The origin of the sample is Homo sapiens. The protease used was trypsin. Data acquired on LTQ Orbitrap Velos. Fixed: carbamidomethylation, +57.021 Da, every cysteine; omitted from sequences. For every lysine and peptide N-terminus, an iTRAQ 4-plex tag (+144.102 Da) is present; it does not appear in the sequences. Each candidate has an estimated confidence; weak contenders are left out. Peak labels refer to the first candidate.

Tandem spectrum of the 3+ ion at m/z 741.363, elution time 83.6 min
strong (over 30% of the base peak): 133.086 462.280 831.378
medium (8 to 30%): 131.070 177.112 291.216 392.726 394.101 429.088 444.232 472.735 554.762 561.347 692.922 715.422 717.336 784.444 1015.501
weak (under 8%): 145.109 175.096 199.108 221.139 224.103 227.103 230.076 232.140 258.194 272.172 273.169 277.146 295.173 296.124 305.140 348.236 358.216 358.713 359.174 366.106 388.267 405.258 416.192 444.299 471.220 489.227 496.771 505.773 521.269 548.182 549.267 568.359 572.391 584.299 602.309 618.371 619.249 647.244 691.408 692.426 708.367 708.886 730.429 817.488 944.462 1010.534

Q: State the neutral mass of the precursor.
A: Multiplying (m/z − 1.00728) by 3 gives a neutral mass of 2221.067 Da.

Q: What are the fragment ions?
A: y1 291.216 | y2 348.236 | y3 405.258 | y4 462.280 | y5 561.347 | y6 618.371 | y7 715.422 | y7^2 358.216 | y10^2 554.762 | b1 305.140 | b3 489.227 | b4 602.309 | b5 717.336 | b6 831.378 | b7 944.462 | b8 1015.501 | y8-H3PO4 784.444 | y8-H3PO4^2 392.726 | y10-H3PO4 1010.534 | y10-H3PO4^2 505.773 | b3-H2O 471.220 | b4-H2O 584.299 | a1 277.146 | internal-PE-CO 199.108 | internal-PE 227.103 | internal-DN 230.076 | internal-PES(ph) 394.101 | internal-PES(ph)PGV 647.244 | intact tag 145.109

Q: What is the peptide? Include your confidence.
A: CPSLDNLAVPES(ph)PGVGGGK (very strong)

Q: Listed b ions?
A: b1, b3, b4, b5, b6, b7 and b8.

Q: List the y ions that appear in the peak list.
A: y1, y2, y3, y4, y5, y6, y7 and y10.

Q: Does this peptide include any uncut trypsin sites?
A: No site was missed.

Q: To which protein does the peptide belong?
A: Histone-lysine N-methyltransferase 2D (KMT2D, O14686), residues 2249 to 2267.